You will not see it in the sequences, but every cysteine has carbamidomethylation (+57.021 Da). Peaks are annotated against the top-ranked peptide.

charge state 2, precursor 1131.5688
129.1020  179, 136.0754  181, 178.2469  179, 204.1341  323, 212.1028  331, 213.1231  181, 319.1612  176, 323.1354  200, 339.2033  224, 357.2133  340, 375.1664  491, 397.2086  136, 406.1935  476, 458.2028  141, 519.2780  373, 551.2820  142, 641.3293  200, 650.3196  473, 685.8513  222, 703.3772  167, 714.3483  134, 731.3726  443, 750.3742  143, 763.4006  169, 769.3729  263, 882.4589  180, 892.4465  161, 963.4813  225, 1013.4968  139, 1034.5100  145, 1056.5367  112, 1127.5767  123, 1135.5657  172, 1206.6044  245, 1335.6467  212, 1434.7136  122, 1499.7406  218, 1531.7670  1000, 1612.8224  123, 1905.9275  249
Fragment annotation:
y2	204.1341
y3	319.1612
y4	406.1935
y5	519.2780
y6	650.3196
y7	763.4006
y8	892.4465
y9	963.4813
y10	1034.5100
y11	1135.5657
y12	1206.6044
y13	1335.6467
y14	1434.7136
y15	1531.7670
y18	1905.9275
b3	357.2133
b6	731.3726
b9	1056.5367
b10	1127.5767
b13 2+	685.8513
b14	1499.7406
b14 2+	750.3742
b15	1612.8224
y1-H2O	129.1020
b3-H2O	339.2033
b5-NH3	551.2820
b6-NH3	714.3483
b12-H2O 2+	641.3293
a6	703.3772
internal-PN	212.1028
internal-PNY	375.1664
internal-PVEA	397.2086
imm. Y	136.0754
Match: KVEPNYPVEATAAEIMLSDGK
Match probability: 0.99
Competing matches: nothing close
PTMs: none
Theoretical neutral mass: 2261.1249 Da
Share of listed intensity explained: 87%
Cleavages seen: 15 of 20

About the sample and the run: Sample from Prevotella intermedia ATCC 25611 = DSM 20706. Sample conditions: strain: ATCC 25611. Proteins were proteolysed with trypsin. The instrument was Orbitrap Fusion Lumos.